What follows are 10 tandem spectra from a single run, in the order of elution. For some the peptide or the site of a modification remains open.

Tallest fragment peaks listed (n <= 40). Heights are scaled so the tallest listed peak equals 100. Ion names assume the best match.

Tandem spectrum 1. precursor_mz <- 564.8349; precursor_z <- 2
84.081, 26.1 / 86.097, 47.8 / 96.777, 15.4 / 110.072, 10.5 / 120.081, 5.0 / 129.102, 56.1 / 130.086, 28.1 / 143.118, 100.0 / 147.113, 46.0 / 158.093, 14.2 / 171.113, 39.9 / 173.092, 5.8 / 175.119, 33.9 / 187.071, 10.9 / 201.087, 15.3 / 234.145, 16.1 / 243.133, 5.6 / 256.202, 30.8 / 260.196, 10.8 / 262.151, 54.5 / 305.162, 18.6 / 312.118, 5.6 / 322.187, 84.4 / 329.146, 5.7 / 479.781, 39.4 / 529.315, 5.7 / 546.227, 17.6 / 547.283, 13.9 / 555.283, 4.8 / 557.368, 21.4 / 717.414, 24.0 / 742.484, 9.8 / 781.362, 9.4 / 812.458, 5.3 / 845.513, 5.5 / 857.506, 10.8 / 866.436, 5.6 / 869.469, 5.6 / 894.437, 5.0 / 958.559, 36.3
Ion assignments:
  84.081 imm(K-NH3)
  86.097 imm(L/I)
  129.102 y1-H2O+
  130.086 y1-NH3+
  143.118 a2+
  147.113 y1+
  171.113 b2+
  260.196 y2+
  479.781 y8++
  529.315 y9++
  555.283 b5-NH3+
  557.368 y5+
  742.484 y6+
  857.506 y7+
  869.469 b8+
  958.559 y8+
Possible identities: {"AVTDK[+57.0215]PSIIK": 0.70}
Precursor neutral mass: 1127.655 Da

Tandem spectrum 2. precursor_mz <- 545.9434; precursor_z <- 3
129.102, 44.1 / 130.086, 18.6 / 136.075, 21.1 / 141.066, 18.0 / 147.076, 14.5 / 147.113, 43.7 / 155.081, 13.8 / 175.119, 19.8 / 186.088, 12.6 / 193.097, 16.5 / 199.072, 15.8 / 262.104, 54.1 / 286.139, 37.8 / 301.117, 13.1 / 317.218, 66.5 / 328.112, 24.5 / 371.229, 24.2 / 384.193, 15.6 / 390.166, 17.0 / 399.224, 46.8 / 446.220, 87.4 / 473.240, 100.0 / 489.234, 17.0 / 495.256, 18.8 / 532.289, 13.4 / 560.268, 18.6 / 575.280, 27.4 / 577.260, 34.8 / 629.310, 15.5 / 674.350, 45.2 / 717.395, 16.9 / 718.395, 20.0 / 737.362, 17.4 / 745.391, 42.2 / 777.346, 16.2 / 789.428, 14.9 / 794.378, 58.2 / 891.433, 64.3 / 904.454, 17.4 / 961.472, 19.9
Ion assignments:
  129.102 y1-H2O+
  130.086 y1-NH3+
  136.075 imm(Y)
  147.113 y1+
  446.220 y9++
  495.256 y4+
  575.280 b4+
  674.350 b5+
  717.395 a6+
  737.362 y7+
  745.391 b6+
  777.346 y8-NH3+
  794.378 y8+
  891.433 y9+
Possible identities: {"KPE[+57.0215]YVAPGGNAYGQK": 0.25, "[+57.0215]-KPEYVAPGGNAYGQK": 0.25, "K[+57.0215]PEYVAPGGNAYGQK": 0.05}
Positional isomers that this scan does not fully resolve.
Precursor neutral mass: 1634.808 Da

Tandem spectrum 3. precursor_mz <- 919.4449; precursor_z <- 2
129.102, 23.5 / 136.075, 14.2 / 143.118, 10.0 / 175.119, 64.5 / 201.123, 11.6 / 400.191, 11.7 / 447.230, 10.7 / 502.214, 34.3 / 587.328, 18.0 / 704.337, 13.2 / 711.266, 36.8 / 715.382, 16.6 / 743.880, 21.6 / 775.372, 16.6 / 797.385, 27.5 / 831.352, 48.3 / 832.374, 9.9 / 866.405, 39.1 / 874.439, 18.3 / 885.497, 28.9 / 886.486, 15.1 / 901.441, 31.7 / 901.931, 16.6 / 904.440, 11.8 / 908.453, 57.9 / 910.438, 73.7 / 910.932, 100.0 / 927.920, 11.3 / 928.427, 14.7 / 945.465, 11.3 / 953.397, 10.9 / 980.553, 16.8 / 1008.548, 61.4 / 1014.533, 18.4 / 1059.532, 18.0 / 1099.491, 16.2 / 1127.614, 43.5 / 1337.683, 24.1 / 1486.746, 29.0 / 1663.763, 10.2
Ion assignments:
  175.119 y1+
  587.328 y5+
  711.266 b6+
  715.382 y6+
  797.385 y14++
  885.497 y8+
  910.438 prec-H2O++
  910.932 prec-NH3++
  953.397 b8+
  1014.533 y9+
  1127.614 y10+
  1663.763 b15+
Possible identities: {"FPSQNDLEAVQGNIQR plus a sodium ion in place of a proton (+21.982 Da), site not determined": 0.40}
Precursor neutral mass: 1836.875 Da

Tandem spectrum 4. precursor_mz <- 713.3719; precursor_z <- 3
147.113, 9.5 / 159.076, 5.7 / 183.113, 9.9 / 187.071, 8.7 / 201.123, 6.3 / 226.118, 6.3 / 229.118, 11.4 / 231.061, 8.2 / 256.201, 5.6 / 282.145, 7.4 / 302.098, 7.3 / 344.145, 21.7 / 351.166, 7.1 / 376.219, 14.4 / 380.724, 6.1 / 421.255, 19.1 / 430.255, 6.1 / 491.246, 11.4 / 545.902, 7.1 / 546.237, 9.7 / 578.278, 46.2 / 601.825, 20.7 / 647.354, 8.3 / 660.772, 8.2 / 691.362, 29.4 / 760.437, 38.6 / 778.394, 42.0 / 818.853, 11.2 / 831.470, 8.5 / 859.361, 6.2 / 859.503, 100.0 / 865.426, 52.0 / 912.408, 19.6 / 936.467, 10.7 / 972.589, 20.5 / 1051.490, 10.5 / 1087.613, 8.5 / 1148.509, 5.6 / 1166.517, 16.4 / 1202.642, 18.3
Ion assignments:
  147.113 y1+
  159.076 int. AS
  183.113 int. SL-H2O
  187.071 int. DA
  201.123 int. SL
  229.118 int. ID
  231.061 int. DD
  302.098 int. DDA
  344.145 int. IDD
  376.219 y3+
  380.724 b6++
  421.255 b3+
  430.255 b7++
  491.246 y4+
  578.278 y5+
  601.825 b10++
  647.354 b5+
  691.362 y6+
  760.437 b6+
  778.394 y7+
  859.503 b7+
  865.426 y8+
  936.467 y9+
  972.589 b8+
  1051.490 y10+
  1087.613 b9+
  1148.509 y11-H2O+
  1166.517 y11+
  1202.642 b10+
Possible identities: {"LLH[+57.0215]PELVIDDASSLSDTQK": 0.35, "[+57.0215]-LLHPELVIDDASSLSDTQK": 0.35}
Positional isomers that this scan does not fully resolve.
Precursor neutral mass: 2137.094 Da

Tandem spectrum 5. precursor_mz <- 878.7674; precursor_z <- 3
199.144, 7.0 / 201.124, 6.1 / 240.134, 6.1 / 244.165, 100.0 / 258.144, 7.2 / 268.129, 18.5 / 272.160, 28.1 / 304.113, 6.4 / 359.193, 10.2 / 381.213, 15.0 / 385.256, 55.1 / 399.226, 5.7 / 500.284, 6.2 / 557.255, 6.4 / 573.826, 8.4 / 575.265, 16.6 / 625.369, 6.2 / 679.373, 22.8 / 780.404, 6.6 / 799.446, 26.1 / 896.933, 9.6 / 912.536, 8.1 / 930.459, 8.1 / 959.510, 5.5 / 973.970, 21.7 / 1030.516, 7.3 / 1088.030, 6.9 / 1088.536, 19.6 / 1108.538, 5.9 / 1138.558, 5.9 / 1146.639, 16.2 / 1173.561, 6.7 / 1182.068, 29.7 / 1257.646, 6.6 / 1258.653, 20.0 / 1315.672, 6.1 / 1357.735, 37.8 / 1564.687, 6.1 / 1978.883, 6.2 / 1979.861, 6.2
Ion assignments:
  201.124 int. IS
  244.165 a2+
  272.160 b2+
  304.113 int. STD
  359.193 b3+
  385.256 y3+
  500.284 y4+
  557.255 b5-H2O+
  573.826 y9++
  575.265 b5+
  679.373 y11++
  780.404 y13++
  799.446 y6+
  912.536 y7+
  930.459 y16++
  973.970 y17++
  1030.516 y18++
  1088.030 y19++
  1138.558 y20++
  1146.639 y9+
  1173.561 y21-NH3++
  1182.068 y21++
  1357.735 y11+
Possible identities: {"[+57.0215]-TISTDISNADSDPNPHIWLDPIR": 0.65}
Precursor neutral mass: 2633.280 Da

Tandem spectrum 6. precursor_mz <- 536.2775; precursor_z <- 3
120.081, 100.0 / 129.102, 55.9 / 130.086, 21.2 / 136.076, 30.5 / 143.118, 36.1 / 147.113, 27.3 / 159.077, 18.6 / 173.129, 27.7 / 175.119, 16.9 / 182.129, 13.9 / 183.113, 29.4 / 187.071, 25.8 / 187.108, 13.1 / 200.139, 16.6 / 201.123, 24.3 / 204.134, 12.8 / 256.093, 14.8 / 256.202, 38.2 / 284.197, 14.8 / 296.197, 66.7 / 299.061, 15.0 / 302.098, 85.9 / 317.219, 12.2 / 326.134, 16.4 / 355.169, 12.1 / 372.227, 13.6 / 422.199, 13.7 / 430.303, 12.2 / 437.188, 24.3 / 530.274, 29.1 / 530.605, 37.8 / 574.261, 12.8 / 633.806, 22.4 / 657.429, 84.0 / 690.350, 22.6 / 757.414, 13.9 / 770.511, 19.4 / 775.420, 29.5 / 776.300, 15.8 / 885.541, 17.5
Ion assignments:
  120.081 imm(F)
  129.102 y1-H2O+
  130.086 y1-NH3+
  147.113 y1+
  187.108 y2-NH3+
  200.139 a2+
  204.134 y2+
  372.227 y4+
  530.274 prec-H2O+++
  530.605 prec-NH3+++
  633.806 y12++
  690.350 y13++
Possible identities: {"QVIGPVLDVEFPAGK + a calcium ion in place of two protons (+37.947 Da) (site open)": 0.40}
Precursor neutral mass: 1605.811 Da

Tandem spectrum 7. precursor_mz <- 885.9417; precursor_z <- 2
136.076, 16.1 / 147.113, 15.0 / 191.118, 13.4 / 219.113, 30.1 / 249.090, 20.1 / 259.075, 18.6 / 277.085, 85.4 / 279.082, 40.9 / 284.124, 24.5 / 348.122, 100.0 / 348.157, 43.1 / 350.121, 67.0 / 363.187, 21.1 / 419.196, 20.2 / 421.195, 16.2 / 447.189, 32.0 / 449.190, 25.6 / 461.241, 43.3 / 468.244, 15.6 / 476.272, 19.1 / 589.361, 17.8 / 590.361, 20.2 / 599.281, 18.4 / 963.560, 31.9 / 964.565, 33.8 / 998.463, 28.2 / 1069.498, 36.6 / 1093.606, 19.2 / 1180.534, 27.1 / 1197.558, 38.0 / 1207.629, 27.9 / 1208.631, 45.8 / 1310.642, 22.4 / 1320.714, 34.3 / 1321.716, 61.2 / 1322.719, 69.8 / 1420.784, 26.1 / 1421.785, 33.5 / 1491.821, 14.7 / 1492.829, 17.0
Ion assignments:
  136.076 imm(Y)
  147.113 y1+
  191.118 a2+
  219.113 b2+
  348.157 b3+
  461.241 b4+
  599.281 y4+
  998.463 y8+
  1069.498 y9+
  1180.534 y10-NH3+
  1197.558 y10+
  1310.642 y11+
Possible identities: {"FAELIQAADNVM[+57.0215]TYK": 0.40}
Precursor neutral mass: 1769.869 Da

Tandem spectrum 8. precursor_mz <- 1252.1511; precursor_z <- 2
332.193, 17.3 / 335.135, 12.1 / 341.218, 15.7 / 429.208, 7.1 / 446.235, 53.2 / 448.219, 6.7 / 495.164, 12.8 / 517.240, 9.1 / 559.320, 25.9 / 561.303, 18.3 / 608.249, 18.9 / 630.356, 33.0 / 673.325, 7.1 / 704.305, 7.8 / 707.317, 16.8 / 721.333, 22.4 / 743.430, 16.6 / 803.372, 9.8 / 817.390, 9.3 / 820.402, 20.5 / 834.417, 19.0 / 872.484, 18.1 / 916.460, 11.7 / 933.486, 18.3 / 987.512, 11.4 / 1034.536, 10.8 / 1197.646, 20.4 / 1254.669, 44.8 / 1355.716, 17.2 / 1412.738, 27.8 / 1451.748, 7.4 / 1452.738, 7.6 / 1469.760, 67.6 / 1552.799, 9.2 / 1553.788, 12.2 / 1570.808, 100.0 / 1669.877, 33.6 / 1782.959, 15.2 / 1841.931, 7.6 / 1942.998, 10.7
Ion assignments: no ion series assigned
Possible identities: unassigned
Precursor neutral mass: 2502.288 Da

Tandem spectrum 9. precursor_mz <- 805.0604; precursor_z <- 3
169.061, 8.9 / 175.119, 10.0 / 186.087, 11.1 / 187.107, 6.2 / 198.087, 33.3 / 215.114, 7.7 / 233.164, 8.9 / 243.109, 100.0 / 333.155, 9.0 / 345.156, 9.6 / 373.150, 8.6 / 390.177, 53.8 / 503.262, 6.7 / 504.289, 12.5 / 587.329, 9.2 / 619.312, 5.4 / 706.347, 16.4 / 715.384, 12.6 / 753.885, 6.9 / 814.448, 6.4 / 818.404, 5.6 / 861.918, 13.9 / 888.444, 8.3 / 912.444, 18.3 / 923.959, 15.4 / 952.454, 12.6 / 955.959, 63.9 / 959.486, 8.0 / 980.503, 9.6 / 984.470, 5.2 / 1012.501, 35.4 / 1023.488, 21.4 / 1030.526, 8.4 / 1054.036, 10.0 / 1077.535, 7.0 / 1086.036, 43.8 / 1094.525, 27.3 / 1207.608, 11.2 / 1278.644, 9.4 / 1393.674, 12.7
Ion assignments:
  175.119 y1+
  187.107 int. VS
  215.114 a2+
  243.109 b2+
  373.150 b3-NH3+
  390.177 b3+
  503.262 b4+
  504.289 y4+
  619.312 y5+
  706.347 y6+
  753.885 y14++
  818.404 y15++
  861.918 y16++
  912.444 y17++
  923.959 y18-CH4SO++
  952.454 y8+
  955.959 y18++
  959.486 y9-CH4SO+
  980.503 y19-CH4SO++
  1012.501 y19++
  1023.488 y9+
  1030.526 y10-CH4SO+
  1054.036 y20-CH4SO++
  1086.036 y20++
  1094.525 y10+
  1207.608 y11+
  1278.644 y12+
  1393.674 y13+
Possible identities: {"[+57.0215]-GQFISTSEIDALAAM[+15.9949]VSDSNKR": 0.70}
Precursor neutral mass: 2412.159 Da

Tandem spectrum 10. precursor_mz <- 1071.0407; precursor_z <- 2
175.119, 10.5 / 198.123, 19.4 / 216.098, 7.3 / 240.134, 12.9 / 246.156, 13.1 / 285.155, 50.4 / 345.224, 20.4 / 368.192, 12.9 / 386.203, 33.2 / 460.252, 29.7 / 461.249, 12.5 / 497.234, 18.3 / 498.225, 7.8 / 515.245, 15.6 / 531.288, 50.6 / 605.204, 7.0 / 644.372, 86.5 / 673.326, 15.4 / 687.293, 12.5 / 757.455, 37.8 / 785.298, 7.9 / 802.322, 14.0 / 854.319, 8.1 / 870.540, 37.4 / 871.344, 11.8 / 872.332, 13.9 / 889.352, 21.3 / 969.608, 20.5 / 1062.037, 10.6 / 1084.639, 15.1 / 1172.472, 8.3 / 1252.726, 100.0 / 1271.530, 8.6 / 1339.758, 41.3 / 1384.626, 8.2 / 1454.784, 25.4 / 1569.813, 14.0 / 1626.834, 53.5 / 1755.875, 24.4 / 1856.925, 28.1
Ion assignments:
  175.119 y1+
  216.098 int. NT
  246.156 y2+
  285.155 b2+
  345.224 y3+
  368.192 b3-H2O+
  386.203 b3+
  460.252 y4+
  497.234 b4-H2O+
  515.245 b4+
  531.288 y5+
  644.372 y6+
  687.293 b6+
  757.455 y7+
  785.298 b7-NH3+
  802.322 b7+
  870.540 y8+
  871.344 b8-H2O+
  872.332 b8-NH3+
  889.352 b8+
  969.608 y9+
  1062.037 prec-H2O++
  1084.639 y10+
  1172.472 b11+
  1252.726 y12+
  1271.530 b12+
  1339.758 y13+
  1384.626 b13+
  1454.784 y14+
  1569.813 y15+
  1626.834 y16+
  1755.875 y17+
  1856.925 y18+
Possible identities: {"[+57.0215]-LNTEGDDSPADVLILADVAR": 0.50}
Precursor neutral mass: 2140.067 Da

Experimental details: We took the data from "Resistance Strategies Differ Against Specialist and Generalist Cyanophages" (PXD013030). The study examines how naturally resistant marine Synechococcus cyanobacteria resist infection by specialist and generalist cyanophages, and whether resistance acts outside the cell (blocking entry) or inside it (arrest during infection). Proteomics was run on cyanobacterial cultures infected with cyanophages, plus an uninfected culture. Conditions of this sample: organism: Synechococcus; treatment: cyanophage infection. Protease for the digest: trypsin. Note that the data were acquired on Q Exactive with HCD fragmentation.